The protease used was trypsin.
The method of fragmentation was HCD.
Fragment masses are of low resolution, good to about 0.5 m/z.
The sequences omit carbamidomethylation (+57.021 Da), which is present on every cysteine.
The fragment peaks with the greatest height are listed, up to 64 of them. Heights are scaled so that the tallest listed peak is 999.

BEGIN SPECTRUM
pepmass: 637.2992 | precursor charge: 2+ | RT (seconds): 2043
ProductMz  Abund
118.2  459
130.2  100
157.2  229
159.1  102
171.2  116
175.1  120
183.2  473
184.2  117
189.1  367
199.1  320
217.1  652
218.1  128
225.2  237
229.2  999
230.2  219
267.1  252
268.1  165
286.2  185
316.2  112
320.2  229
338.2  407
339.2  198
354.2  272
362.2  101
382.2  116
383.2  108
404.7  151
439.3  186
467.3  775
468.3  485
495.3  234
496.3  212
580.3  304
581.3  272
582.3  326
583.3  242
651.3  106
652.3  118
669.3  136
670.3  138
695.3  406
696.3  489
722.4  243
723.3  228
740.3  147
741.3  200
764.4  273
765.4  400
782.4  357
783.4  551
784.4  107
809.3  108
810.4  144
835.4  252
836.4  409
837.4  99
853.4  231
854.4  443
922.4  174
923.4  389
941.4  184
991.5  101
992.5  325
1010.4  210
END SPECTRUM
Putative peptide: ISHELDSASSEV [0.99]
PTMs: none
Formula: C52H84N14O23
Precursor error: +0.4 ppm
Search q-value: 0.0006
Neutral mass: 1272.584 Da
Order taken from the database: I1-H3, S9-E11
Peak assignments: y1 +V at 118.2; b3 +ISH at 338.2; b4 +E at 467.3; b5 +L at 580.3; b6 +D at 695.3; b7 +S at 782.4; b8 +A at 853.4; y2-18 at 229.2; y3-18 at 316.2; b2-18 at 183.2; b3-18 at 320.2; b7-18 at 764.4; b8-18 at 835.4; b9-18 at 922.4; a4 at 439.3